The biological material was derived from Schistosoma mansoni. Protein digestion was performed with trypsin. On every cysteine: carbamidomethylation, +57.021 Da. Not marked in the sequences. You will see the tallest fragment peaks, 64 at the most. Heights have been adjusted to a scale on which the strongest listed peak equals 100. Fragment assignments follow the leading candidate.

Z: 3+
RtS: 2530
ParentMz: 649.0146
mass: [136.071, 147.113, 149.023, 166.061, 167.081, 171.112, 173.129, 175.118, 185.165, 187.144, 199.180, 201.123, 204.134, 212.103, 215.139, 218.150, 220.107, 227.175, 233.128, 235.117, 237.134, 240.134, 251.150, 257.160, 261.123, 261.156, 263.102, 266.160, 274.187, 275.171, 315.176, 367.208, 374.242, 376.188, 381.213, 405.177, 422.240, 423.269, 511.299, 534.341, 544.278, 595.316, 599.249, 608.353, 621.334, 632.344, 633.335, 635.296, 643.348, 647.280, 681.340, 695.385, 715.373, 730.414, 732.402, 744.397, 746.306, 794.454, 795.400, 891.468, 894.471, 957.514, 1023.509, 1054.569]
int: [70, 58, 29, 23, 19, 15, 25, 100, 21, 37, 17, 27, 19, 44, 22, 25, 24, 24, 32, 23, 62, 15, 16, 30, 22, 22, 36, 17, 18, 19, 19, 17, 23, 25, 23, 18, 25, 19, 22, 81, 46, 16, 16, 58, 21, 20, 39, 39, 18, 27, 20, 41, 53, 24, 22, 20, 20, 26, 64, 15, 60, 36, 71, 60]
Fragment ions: y1 147.113 | y2 261.156 | y3 374.242 | y4 511.299 | y5 608.353 | y6 695.385 | y7 794.454 | y8 957.514 | y9 1054.569 | b2 237.134 | b8 891.468 | int. PYVSP 544.278 | int. PYVSPH 681.340
Peptide: VHKPNVSEPYVSPHLNK, probability 99%
Modified residues: none
Formula: C88H137N25O25
Monoisotopic mass: 1944.0217 Da
Precursor mass error: +0.1 ppm
Intensity explained: 24%
Bond coverage: 10 of 16
From protein: long-chain-fatty-acid--CoA ligase (A0A3Q0KV18)
Position in protein: 18-34